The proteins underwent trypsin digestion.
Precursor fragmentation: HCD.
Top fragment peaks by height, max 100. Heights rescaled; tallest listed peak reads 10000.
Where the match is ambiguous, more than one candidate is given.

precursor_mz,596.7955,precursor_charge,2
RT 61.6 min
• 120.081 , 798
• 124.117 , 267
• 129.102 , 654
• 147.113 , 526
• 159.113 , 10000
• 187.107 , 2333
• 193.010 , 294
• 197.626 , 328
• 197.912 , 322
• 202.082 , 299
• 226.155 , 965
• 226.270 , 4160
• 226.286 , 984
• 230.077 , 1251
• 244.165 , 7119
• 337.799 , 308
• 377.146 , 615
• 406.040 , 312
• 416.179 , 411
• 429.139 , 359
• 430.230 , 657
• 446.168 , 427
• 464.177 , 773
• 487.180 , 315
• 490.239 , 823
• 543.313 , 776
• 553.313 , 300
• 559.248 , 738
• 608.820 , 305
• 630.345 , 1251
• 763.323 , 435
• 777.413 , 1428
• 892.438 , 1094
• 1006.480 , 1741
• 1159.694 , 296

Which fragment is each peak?
  120.081 imm. F
  129.102 y1-H2O
  147.113 y1
  159.113 a2
  187.107 b2
  202.082 internal ND-CO
  226.155 y2-H2O
  230.077 internal ND
  244.165 y2
  377.146 internal NDF
  416.179 b4
  430.230 y4
  464.177 internal NDFS
  543.313 y5
  630.345 y6
  777.413 y7
  892.438 y8
  1006.480 y9

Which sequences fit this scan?
SVNDFSIADPK, confident

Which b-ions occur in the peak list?
b2 and b4.

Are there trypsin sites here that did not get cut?
It has none.